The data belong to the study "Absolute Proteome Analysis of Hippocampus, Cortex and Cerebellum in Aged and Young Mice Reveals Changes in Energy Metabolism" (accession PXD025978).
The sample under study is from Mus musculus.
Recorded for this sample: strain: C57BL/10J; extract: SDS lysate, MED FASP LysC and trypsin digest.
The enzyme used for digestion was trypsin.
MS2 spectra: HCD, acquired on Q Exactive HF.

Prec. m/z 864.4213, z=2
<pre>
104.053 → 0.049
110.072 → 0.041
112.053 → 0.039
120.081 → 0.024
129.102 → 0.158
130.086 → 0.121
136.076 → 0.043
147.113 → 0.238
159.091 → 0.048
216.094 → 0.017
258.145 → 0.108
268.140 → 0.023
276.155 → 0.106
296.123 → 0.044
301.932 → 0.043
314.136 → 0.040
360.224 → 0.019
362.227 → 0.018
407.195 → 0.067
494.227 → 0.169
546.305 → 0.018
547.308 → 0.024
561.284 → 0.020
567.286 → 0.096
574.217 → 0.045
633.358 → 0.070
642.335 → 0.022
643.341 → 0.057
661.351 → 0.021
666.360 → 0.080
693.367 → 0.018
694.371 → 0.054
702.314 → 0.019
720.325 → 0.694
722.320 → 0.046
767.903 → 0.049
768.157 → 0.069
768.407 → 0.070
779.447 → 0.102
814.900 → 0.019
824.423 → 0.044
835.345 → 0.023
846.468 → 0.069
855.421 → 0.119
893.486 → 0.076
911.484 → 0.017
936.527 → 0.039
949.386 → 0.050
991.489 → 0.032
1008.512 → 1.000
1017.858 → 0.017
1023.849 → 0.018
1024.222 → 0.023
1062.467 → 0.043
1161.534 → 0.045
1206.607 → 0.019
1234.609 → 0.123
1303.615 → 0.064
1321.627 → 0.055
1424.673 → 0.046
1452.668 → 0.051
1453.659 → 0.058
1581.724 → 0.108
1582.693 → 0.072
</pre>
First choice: (-17.03)-QRVAEVLNDPESMEK
Match confidence: firm
Modified residues: cyclisation to pyroglutamate on the N-terminus | Elemental formula: C72H118N20O27S | Theoretical neutral mass: 1726.8196 Da | Intensity explained: 78% | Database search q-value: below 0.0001 | Protein match: Kinesin light chain 1 (Klc1, O88447) | Taxon: Mus musculus | Precursor neutral mass: 1726.828 Da | Residues the ladder does not order: Q1-R2, V3-E5, P10-E11
Ions assigned:
| m/z | ion |
|---|---|
| 104.053 | immonium M |
| 129.102 | y1-H2O |
| 130.086 | y1-NH3 |
| 147.113 | y1 |
| 258.145 | y2-H2O |
| 268.140 | b2 |
| 276.155 | y2 |
| 296.123 | PES-H2O internal |
| 314.136 | PES internal |
| 407.195 | y3 |
| 494.227 | y4 |
| 567.286 | b5 |
| 574.217 | PESME internal |
| 666.360 | b6 |
| 702.314 | y6-H2O |
| 720.325 | y6 |
| 779.447 | b7 |
| 835.345 | y7 |
| 855.421 | precursor-H2O++ |
| 893.486 | b8 |
| 949.386 | y8 |
| 991.489 | b9-NH3 |
| 1008.512 | b9 |
| 1062.467 | y9 |
| 1161.534 | y10 |
| 1206.607 | a11 |
| 1234.609 | b11 |
| 1303.615 | b12-H2O |
| 1321.627 | b12 |
| 1424.673 | a13 |
| 1452.668 | b13 |
| 1453.659 | b13 M+1 |
| 1581.724 | b14 |